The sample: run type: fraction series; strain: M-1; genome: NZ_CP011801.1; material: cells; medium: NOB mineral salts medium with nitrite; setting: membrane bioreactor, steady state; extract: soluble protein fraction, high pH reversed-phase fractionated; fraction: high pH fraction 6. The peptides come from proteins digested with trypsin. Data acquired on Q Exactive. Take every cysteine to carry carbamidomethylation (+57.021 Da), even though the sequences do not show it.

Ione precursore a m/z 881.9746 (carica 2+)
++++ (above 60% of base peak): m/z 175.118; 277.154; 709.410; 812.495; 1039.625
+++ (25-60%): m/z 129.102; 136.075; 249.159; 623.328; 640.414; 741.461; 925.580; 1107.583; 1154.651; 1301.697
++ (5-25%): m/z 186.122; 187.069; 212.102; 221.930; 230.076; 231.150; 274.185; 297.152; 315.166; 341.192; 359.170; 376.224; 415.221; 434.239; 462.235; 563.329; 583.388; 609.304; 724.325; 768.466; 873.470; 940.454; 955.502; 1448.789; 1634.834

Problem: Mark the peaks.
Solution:
175.118 y1 +R
274.185 y2 +V
583.388 y5 +PLV
640.414 y6 +G
741.461 y7 +T
812.495 y8 +A
925.580 y9 +L
1039.625 y10 +N
1154.651 y11 +D
1448.789 y13 +FF
1634.834 y15 +GE
186.122 b2 +KG
315.166 b3 +E
462.235 b4 +F
609.304 b5 +F
724.325 b6 +D
297.152 b3-H2O
434.239 a4
873.470 prec-NH3^2+
187.069 internal GE
230.076 internal DN

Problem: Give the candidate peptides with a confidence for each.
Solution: KGEFFDNLATGPLVVR
Probability: 0.99